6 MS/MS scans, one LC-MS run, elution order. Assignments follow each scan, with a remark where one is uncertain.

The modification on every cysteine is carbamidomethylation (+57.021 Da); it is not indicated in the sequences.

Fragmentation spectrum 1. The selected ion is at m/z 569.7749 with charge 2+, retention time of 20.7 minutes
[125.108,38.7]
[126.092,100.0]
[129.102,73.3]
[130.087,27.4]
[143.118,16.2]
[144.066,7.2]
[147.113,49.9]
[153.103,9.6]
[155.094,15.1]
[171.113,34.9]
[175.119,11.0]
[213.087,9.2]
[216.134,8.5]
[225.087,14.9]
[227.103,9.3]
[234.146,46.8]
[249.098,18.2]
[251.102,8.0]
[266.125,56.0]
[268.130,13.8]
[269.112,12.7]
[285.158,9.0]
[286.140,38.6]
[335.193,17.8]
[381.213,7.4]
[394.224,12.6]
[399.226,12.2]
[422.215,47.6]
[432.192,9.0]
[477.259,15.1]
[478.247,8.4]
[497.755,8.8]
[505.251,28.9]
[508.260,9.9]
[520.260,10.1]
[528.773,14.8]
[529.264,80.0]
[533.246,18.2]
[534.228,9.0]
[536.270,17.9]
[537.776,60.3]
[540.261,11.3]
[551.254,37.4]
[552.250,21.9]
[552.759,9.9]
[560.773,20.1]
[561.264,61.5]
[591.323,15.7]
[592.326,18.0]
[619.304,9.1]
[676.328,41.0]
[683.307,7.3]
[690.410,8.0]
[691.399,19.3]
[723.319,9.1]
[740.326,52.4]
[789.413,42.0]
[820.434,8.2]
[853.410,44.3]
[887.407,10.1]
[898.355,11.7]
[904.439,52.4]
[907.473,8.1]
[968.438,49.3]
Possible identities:
1. [Acetyl]-KDLGM[Oxidation]SNTSK, strong
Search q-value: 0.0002 | Precursor neutral mass: 1137.535 Da | Residues the ladder does not order: S6-N7
Interpreted peaks:
[125.108,38.7] unassigned
[126.092,100.0] unassigned
[129.102,73.3] y1-H2O
[130.087,27.4] y1-NH3
[143.118,16.2] a1
[144.066,7.2] unassigned
[147.113,49.9] y1
[153.103,9.6] unassigned
[155.094,15.1] unassigned
[171.113,34.9] b1
[175.119,11.0] unassigned
[213.087,9.2] unassigned
[216.134,8.5] y2-H2O
[225.087,14.9] unassigned
[227.103,9.3] unassigned
[234.146,46.8] y2
[249.098,18.2] unassigned
[251.102,8.0] unassigned
[266.125,56.0] unassigned
[268.130,13.8] b2-H2O
[269.112,12.7] b2-NH3
[285.158,9.0] unassigned
[286.140,38.6] b2
[335.193,17.8] y3
[381.213,7.4] b3-H2O
[394.224,12.6] unassigned
[399.226,12.2] b3
[422.215,47.6] unassigned
[432.192,9.0] unassigned
[477.259,15.1] unassigned
[478.247,8.4] unassigned
[497.755,8.8] unassigned
[505.251,28.9] unassigned
[508.260,9.9] unassigned
[520.260,10.1] unassigned
[528.773,14.8] unassigned
[529.264,80.0] unassigned
[533.246,18.2] unassigned
[534.228,9.0] unassigned
[536.270,17.9] y5
[537.776,60.3] p-CH4SO^2
[540.261,11.3] unassigned
[551.254,37.4] unassigned
[552.250,21.9] unassigned
[552.759,9.9] unassigned
[560.773,20.1] p-H2O^2
[561.264,61.5] p-NH3^2
[591.323,15.7] unassigned
[592.326,18.0] unassigned
[619.304,9.1] y6-CH4SO
[676.328,41.0] y7-CH4SO
[683.307,7.3] y6
[690.410,8.0] unassigned
[691.399,19.3] unassigned
[723.319,9.1] unassigned
[740.326,52.4] y7
[789.413,42.0] y8-CH4SO
[820.434,8.2] unassigned
[853.410,44.3] y8
[887.407,10.1] unassigned
[898.355,11.7] unassigned
[904.439,52.4] y9-CH4SO
[907.473,8.1] unassigned
[968.438,49.3] y9

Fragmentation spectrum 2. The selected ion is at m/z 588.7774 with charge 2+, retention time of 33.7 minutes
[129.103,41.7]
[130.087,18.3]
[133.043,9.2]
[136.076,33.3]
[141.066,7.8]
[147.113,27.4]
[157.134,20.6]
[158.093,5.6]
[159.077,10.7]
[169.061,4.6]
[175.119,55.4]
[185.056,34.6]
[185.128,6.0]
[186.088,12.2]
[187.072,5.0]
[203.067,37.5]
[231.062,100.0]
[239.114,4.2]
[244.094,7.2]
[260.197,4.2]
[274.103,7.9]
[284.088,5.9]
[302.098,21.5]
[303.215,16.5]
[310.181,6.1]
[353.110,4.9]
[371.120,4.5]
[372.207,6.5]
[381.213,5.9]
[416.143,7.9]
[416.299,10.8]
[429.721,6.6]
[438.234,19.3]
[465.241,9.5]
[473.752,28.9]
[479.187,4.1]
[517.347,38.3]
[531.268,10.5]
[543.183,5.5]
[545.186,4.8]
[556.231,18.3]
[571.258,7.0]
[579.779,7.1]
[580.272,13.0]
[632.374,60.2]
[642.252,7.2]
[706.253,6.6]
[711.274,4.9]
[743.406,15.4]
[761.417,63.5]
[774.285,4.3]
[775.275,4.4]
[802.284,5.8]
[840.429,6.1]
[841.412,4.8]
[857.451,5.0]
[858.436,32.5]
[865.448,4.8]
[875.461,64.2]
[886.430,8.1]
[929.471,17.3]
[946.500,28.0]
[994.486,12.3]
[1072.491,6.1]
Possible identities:
1. DDANEDTIKR, very strong
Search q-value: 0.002 | From protein: Troponin I (692734, Q5FYZ4) | Precursor neutral mass: 1175.540 Da | Residues the ladder does not order: none
Interpreted peaks:
[129.103,41.7] unassigned
[130.087,18.3] unassigned
[133.043,9.2] unassigned
[136.076,33.3] unassigned
[141.066,7.8] unassigned
[147.113,27.4] unassigned
[157.134,20.6] unassigned
[158.093,5.6] y1-NH3
[159.077,10.7] internal-DA-CO
[169.061,4.6] unassigned
[175.119,55.4] y1
[185.056,34.6] unassigned
[185.128,6.0] unassigned
[186.088,12.2] internal-AN
[187.072,5.0] internal-DA
[203.067,37.5] a2
[231.062,100.0] b2
[239.114,4.2] unassigned
[244.094,7.2] internal-NE
[260.197,4.2] unassigned
[274.103,7.9] a3
[284.088,5.9] b3-H2O
[302.098,21.5] b3
[303.215,16.5] y2
[310.181,6.1] unassigned
[353.110,4.9] unassigned
[371.120,4.5] unassigned
[372.207,6.5] y6-H2O^2
[381.213,5.9] y6^2
[416.143,7.9] b4
[416.299,10.8] y3
[429.721,6.6] y7-NH3^2
[438.234,19.3] y7^2
[465.241,9.5] y8-NH3^2
[473.752,28.9] y8^2
[479.187,4.1] unassigned
[517.347,38.3] y4
[531.268,10.5] y9^2
[543.183,5.5] unassigned
[545.186,4.8] b5
[556.231,18.3] unassigned
[571.258,7.0] unassigned
[579.779,7.1] p-H2O^2
[580.272,13.0] p-NH3^2
[632.374,60.2] y5
[642.252,7.2] unassigned
[706.253,6.6] unassigned
[711.274,4.9] unassigned
[743.406,15.4] y6-H2O
[761.417,63.5] y6
[774.285,4.3] unassigned
[775.275,4.4] unassigned
[802.284,5.8] unassigned
[840.429,6.1] unassigned
[841.412,4.8] unassigned
[857.451,5.0] y7-H2O
[858.436,32.5] y7-NH3
[865.448,4.8] unassigned
[875.461,64.2] y7
[886.430,8.1] unassigned
[929.471,17.3] y8-NH3
[946.500,28.0] y8
[994.486,12.3] unassigned
[1072.491,6.1] unassigned

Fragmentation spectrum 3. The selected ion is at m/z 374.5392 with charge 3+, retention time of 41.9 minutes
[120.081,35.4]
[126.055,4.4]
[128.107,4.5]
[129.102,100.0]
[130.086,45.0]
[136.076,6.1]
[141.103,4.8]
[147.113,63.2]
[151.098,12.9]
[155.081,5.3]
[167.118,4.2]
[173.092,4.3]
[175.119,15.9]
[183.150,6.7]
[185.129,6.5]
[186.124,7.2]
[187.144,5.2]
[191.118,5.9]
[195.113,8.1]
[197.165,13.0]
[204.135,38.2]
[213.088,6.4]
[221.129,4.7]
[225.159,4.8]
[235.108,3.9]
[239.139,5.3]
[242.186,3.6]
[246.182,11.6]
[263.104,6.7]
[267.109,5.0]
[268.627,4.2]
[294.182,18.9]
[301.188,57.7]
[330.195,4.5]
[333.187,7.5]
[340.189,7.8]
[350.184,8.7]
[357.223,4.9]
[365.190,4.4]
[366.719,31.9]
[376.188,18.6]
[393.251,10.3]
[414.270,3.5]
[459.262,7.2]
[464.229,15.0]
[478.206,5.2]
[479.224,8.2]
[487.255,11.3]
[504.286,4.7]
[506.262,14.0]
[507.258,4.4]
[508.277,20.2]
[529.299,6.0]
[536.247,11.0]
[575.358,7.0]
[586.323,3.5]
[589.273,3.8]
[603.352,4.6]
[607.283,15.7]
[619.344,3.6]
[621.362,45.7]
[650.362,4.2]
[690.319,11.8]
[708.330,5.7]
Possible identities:
1. [Acetyl]-AVHEGATIPGK, strong
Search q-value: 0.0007 | Precursor neutral mass: 1120.596 Da | Residues the ladder does not order: A1-H3
Interpreted peaks:
[120.081,35.4] unassigned
[126.055,4.4] unassigned
[128.107,4.5] unassigned
[129.102,100.0] y1-H2O
[130.086,45.0] y1-NH3
[136.076,6.1] unassigned
[141.103,4.8] unassigned
[147.113,63.2] y1
[151.098,12.9] y3^2
[155.081,5.3] unassigned
[167.118,4.2] unassigned
[173.092,4.3] unassigned
[175.119,15.9] unassigned
[183.150,6.7] unassigned
[185.129,6.5] a2
[186.124,7.2] y2-H2O
[187.144,5.2] unassigned
[191.118,5.9] unassigned
[195.113,8.1] b2-H2O
[197.165,13.0] unassigned
[204.135,38.2] y2
[213.088,6.4] unassigned
[221.129,4.7] unassigned
[225.159,4.8] unassigned
[235.108,3.9] unassigned
[239.139,5.3] unassigned
[242.186,3.6] unassigned
[246.182,11.6] unassigned
[263.104,6.7] unassigned
[267.109,5.0] unassigned
[268.627,4.2] b5^2
[294.182,18.9] unassigned
[301.188,57.7] y3
[330.195,4.5] unassigned
[333.187,7.5] unassigned
[340.189,7.8] unassigned
[350.184,8.7] b3
[357.223,4.9] unassigned
[365.190,4.4] unassigned
[366.719,31.9] unassigned
[376.188,18.6] unassigned
[393.251,10.3] unassigned
[414.270,3.5] y4
[459.262,7.2] unassigned
[464.229,15.0] unassigned
[478.206,5.2] unassigned
[479.224,8.2] b4
[487.255,11.3] unassigned
[504.286,4.7] unassigned
[506.262,14.0] unassigned
[507.258,4.4] unassigned
[508.277,20.2] unassigned
[529.299,6.0] unassigned
[536.247,11.0] b5
[575.358,7.0] unassigned
[586.323,3.5] unassigned
[589.273,3.8] b6-H2O
[603.352,4.6] unassigned
[607.283,15.7] b6
[619.344,3.6] unassigned
[621.362,45.7] unassigned
[650.362,4.2] unassigned
[690.319,11.8] b7-H2O
[708.330,5.7] b7

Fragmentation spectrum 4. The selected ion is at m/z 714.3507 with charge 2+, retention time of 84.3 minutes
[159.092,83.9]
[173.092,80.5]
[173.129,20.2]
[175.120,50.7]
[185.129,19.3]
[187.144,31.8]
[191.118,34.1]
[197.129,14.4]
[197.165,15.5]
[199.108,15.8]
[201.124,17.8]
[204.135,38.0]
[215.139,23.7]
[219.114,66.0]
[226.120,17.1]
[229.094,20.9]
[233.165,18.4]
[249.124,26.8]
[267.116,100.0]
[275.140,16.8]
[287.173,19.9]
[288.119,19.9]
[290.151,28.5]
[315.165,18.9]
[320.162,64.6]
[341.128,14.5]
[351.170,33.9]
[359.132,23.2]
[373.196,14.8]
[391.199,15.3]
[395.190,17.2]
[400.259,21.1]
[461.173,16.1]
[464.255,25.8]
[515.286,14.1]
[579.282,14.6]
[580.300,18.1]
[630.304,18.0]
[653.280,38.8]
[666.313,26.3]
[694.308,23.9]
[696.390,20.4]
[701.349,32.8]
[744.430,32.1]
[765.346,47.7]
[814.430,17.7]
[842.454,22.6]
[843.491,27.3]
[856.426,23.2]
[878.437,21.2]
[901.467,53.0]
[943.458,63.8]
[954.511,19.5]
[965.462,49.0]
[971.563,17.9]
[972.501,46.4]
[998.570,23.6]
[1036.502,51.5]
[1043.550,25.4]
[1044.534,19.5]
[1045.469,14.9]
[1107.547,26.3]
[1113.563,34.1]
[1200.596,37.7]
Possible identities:
1. TAFAASLADDLGM[Oxidation]K at M+1, very strong
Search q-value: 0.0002 | From protein: NADH dehydrogenase [ubiquinone] 1 alpha subcomplex subunit 10, mitochondrial (101745480, A0A8R2ALS2) | Precursor neutral mass: 1426.687 Da (M+1 peak) | Residues the ladder does not order: T1-A2, G12-K14
Interpreted peaks:
[159.092,83.9] unassigned
[173.092,80.5] b2
[173.129,20.2] unassigned
[175.120,50.7] unassigned
[185.129,19.3] unassigned
[187.144,31.8] unassigned
[191.118,34.1] unassigned
[197.129,14.4] unassigned
[197.165,15.5] unassigned
[199.108,15.8] unassigned
[201.124,17.8] unassigned
[204.135,38.0] unassigned
[215.139,23.7] unassigned
[219.114,66.0] unassigned
[226.120,17.1] unassigned
[229.094,20.9] unassigned
[233.165,18.4] unassigned
[249.124,26.8] unassigned
[267.116,100.0] unassigned
[275.140,16.8] unassigned
[287.173,19.9] y3-CH4SO
[288.119,19.9] unassigned
[290.151,28.5] internal-AFA
[315.165,18.9] unassigned
[320.162,64.6] b3
[341.128,14.5] unassigned
[351.170,33.9] y3
[359.132,23.2] unassigned
[373.196,14.8] unassigned
[391.199,15.3] b4
[395.190,17.2] unassigned
[400.259,21.1] y4-CH4SO
[461.173,16.1] unassigned
[464.255,25.8] y4
[515.286,14.1] y5-CH4SO
[579.282,14.6] y5
[580.300,18.1] unassigned
[630.304,18.0] unassigned
[653.280,38.8] unassigned
[666.313,26.3] unassigned
[694.308,23.9] y6
[696.390,20.4] unassigned
[701.349,32.8] y7-CH4SO
[744.430,32.1] unassigned
[765.346,47.7] y7
[814.430,17.7] y8-CH4SO
[842.454,22.6] unassigned
[843.491,27.3] unassigned
[856.426,23.2] unassigned
[878.437,21.2] y8
[901.467,53.0] y9-CH4SO
[943.458,63.8] unassigned
[954.511,19.5] unassigned
[965.462,49.0] y9
[971.563,17.9] unassigned
[972.501,46.4] y10-CH4SO
[998.570,23.6] unassigned
[1036.502,51.5] y10
[1043.550,25.4] unassigned
[1044.534,19.5] unassigned
[1045.469,14.9] unassigned
[1107.547,26.3] y11
[1113.563,34.1] unassigned
[1200.596,37.7] unassigned

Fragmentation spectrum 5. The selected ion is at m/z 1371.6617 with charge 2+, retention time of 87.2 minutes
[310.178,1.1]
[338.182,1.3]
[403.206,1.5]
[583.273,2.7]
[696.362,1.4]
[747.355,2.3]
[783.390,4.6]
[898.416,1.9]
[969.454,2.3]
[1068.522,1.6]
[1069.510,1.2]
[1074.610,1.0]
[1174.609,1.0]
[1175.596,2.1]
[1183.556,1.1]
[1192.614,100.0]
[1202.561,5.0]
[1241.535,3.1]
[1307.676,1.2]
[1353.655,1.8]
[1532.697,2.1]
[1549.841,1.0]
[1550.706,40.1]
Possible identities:
1. LSHPPSGDEVYVTGVSGYFPDSDSVK at M+3, weak
Precursor neutral mass: 2741.309 Da (M+3 peak)
Interpreted peaks:
[310.178,1.1] unassigned
[338.182,1.3] b3
[403.206,1.5] unassigned
[583.273,2.7] unassigned
[696.362,1.4] unassigned
[747.355,2.3] y7
[783.390,4.6] unassigned
[898.416,1.9] unassigned
[969.454,2.3] unassigned
[1068.522,1.6] unassigned
[1069.510,1.2] unassigned
[1074.610,1.0] unassigned
[1174.609,1.0] unassigned
[1175.596,2.1] unassigned
[1183.556,1.1] unassigned
[1192.614,100.0] unassigned
[1202.561,5.0] unassigned
[1241.535,3.1] unassigned
[1307.676,1.2] unassigned
[1353.655,1.8] unassigned
[1532.697,2.1] unassigned
[1549.841,1.0] unassigned
[1550.706,40.1] unassigned

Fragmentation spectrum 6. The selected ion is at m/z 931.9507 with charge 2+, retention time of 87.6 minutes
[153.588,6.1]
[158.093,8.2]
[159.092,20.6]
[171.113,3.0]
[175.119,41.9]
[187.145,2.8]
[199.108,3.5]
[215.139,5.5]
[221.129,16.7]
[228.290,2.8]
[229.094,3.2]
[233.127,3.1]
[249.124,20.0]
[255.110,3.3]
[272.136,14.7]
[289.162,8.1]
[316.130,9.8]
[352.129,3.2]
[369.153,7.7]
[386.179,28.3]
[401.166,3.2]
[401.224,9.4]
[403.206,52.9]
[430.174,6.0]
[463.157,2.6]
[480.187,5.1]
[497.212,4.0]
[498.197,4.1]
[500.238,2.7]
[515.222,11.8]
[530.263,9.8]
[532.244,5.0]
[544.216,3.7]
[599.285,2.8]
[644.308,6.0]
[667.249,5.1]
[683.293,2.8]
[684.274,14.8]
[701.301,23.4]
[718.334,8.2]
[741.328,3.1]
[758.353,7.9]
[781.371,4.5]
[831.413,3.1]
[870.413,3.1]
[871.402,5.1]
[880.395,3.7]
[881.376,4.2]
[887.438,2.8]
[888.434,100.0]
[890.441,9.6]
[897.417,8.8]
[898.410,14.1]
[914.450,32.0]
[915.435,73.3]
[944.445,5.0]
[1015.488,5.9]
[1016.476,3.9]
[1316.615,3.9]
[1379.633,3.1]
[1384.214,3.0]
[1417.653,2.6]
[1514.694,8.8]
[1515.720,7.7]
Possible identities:
1. TFVPTSDVAYYNDLEK at M+1, moderate
Precursor neutral mass: 1861.887 Da (M+1 peak)
Interpreted peaks:
[153.588,6.1] unassigned
[158.093,8.2] unassigned
[159.092,20.6] unassigned
[171.113,3.0] unassigned
[175.119,41.9] unassigned
[187.145,2.8] unassigned
[199.108,3.5] unassigned
[215.139,5.5] unassigned
[221.129,16.7] a2
[228.290,2.8] unassigned
[229.094,3.2] unassigned
[233.127,3.1] unassigned
[249.124,20.0] b2
[255.110,3.3] unassigned
[272.136,14.7] unassigned
[289.162,8.1] unassigned
[316.130,9.8] unassigned
[352.129,3.2] unassigned
[369.153,7.7] unassigned
[386.179,28.3] unassigned
[401.166,3.2] unassigned
[401.224,9.4] unassigned
[403.206,52.9] unassigned
[430.174,6.0] unassigned
[463.157,2.6] unassigned
[480.187,5.1] unassigned
[497.212,4.0] unassigned
[498.197,4.1] unassigned
[500.238,2.7] unassigned
[515.222,11.8] unassigned
[530.263,9.8] unassigned
[532.244,5.0] unassigned
[544.216,3.7] unassigned
[599.285,2.8] unassigned
[644.308,6.0] unassigned
[667.249,5.1] unassigned
[683.293,2.8] unassigned
[684.274,14.8] unassigned
[701.301,23.4] unassigned
[718.334,8.2] unassigned
[741.328,3.1] unassigned
[758.353,7.9] unassigned
[781.371,4.5] y6
[831.413,3.1] unassigned
[870.413,3.1] unassigned
[871.402,5.1] unassigned
[880.395,3.7] unassigned
[881.376,4.2] unassigned
[887.438,2.8] unassigned
[888.434,100.0] unassigned
[890.441,9.6] unassigned
[897.417,8.8] unassigned
[898.410,14.1] unassigned
[914.450,32.0] unassigned
[915.435,73.3] unassigned
[944.445,5.0] y7
[1015.488,5.9] y8
[1016.476,3.9] unassigned
[1316.615,3.9] y11
[1379.633,3.1] unassigned
[1384.214,3.0] unassigned
[1417.653,2.6] y12
[1514.694,8.8] y13
[1515.720,7.7] unassigned

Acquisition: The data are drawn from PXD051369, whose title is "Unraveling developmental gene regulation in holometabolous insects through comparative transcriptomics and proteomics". The sample under study is from Bombyx mori. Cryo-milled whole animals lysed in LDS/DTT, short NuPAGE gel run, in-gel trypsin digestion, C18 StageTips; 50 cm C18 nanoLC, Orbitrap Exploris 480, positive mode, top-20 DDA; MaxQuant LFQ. The sample: material: whole animal; time: pupa, day 3 post-pupation; stage: pupa. The peptides come from proteins digested with trypsin. Fragmentation: HCD; instrument: Orbitrap Exploris 480.